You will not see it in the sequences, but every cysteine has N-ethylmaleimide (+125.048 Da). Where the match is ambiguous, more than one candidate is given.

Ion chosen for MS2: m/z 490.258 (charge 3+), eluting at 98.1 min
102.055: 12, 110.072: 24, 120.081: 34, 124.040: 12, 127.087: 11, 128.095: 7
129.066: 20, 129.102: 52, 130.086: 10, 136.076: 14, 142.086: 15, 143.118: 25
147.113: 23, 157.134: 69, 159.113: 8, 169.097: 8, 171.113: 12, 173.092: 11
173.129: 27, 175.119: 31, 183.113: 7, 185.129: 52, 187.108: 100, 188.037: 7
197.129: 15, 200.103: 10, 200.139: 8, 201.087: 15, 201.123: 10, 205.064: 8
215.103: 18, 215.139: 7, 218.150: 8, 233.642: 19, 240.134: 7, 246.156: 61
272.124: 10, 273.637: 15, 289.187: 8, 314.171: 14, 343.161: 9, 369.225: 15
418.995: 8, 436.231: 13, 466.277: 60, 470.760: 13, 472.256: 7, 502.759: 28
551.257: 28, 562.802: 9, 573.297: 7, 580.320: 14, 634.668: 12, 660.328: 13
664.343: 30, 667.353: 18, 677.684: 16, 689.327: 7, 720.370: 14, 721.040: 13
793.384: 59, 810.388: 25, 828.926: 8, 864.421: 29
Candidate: GM[Oxidation]NISVAISNPPPR
Match confidence: 0.90
Other candidates: nothing close
Modifications: oxidation on M2
Theoretical neutral mass: 1467.7504 Da
Matched intensity: 13%
Cleavages seen: 7 of 13
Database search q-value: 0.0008
Protein match: RNA-binding protein 4F (Rnp4F, Q9W4D2)
Location: 791-804
Protein's organism: Drosophila melanogaster
Fragment ions:
y4: 466.277
y1: 175.119
y4²⁺: 233.642
y6: 667.353
y3: 369.225
y5: 580.320
b2: 205.064
b7: 689.327

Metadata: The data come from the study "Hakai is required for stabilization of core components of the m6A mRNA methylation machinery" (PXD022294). Taxonomy: Drosophila melanogaster. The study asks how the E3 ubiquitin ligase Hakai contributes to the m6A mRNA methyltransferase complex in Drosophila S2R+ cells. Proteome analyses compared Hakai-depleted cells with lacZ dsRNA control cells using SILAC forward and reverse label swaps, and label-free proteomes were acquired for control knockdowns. Peptides were produced with trypsin as the protease. The fragmentation method was HCD, and the measurements were made on Q Exactive Plus.